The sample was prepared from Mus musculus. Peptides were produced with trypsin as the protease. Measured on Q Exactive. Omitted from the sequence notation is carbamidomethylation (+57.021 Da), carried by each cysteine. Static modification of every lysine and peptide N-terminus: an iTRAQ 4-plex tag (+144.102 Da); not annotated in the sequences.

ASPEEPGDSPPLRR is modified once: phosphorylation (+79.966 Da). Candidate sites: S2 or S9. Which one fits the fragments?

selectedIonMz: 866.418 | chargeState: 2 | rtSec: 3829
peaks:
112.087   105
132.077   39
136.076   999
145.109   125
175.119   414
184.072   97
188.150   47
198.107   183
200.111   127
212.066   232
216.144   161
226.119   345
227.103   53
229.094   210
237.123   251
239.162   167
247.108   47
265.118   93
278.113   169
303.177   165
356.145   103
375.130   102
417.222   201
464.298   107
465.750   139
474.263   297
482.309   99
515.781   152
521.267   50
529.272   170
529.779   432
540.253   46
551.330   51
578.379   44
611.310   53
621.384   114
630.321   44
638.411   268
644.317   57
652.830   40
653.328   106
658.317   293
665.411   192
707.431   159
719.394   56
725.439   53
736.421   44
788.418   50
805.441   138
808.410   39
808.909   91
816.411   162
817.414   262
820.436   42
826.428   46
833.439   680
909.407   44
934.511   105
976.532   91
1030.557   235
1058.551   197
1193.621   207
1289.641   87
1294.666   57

For b2 at 303.177, b4 at 529.272 and b5 at 658.317, S9 gives a match and placement on S2 gives none. S9 is the site: ASPEEPGDS[Phospho]PPLRR.

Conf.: very strong
Peak assignments: y1 at 175.119, y5 at 638.411, b1 at 216.144, b2 at 303.177, b4 at 529.272, b5 at 658.317, y5-NH3 at 621.384, y6-H3PO4 at 707.431, y9-H3PO4 at 976.532, b8-H2O at 909.407, a1 at 188.150, a5 at 630.321, p-H3PO4^2+ at 817.414, internal-PEE at 356.145, internal-PPLR at 464.298, imm R-NH3 at 112.087, whole tag at 145.109